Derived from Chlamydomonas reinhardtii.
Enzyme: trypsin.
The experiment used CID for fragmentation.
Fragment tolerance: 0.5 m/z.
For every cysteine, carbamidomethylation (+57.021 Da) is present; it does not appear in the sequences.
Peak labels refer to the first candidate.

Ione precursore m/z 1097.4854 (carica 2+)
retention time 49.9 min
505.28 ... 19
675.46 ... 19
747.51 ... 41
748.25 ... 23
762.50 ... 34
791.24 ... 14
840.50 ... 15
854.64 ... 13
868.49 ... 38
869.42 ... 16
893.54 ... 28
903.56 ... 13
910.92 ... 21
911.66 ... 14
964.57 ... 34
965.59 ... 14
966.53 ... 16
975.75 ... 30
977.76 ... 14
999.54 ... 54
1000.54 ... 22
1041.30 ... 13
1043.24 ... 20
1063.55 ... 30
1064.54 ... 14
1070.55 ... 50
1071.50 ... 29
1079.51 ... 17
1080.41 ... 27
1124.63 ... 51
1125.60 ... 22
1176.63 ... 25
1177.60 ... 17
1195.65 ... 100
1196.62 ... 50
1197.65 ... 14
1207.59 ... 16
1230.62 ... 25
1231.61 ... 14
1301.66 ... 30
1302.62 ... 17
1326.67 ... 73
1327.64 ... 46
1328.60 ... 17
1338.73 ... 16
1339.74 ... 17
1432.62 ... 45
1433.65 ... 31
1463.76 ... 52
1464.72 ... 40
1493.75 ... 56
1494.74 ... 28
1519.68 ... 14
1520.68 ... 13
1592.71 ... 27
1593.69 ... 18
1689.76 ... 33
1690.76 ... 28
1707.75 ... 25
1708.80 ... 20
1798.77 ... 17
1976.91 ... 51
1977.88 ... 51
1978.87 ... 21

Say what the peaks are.
505.28 = y5, 675.46 = y7 +GL, 762.50 = y8 +S, 893.54 = y9 +M, 964.57 = y10 +A, 1124.63 = y11 +C, 1195.65 = y12 +A, 1326.67 = y13 +M, 1463.76 = y14 +H, 1592.71 = y15 +E, 1707.75 = y16 +D, 854.64 = y16²⁺, 910.92 = y17²⁺ +I, 975.75 = y18²⁺ +E, 1041.30 = y19²⁺ +M, 868.49 = b7, 999.54 = b8 +M, 1070.55 = b9 +A, 1230.62 = b10 +C, 1301.66 = b11 +A, 1432.62 = b12 +M, 1519.68 = b13 +S, 1689.76 = b15 +GL, 1976.91 = b18 +TAD, 966.53 = y18-H2O²⁺, 840.50 = a7, 869.42 = b7 isotope, 965.59 = y10 isotope, 1000.54 = b8 isotope, 1071.50 = b9 isotope, 1125.60 = y11 isotope, 1196.62 = y12 isotope, 1231.61 = b10 isotope, 1302.62 = b11 isotope, 1327.64 = y13 isotope, 1433.65 = b12 isotope, 1464.72 = y14 isotope, 1520.68 = b13 isotope, 1593.69 = y15 isotope, 1708.80 = y16 isotope, 1977.88 = b18 isotope

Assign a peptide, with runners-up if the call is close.
IMEIDEHMACAMSGLTADAK (very strong, 99%)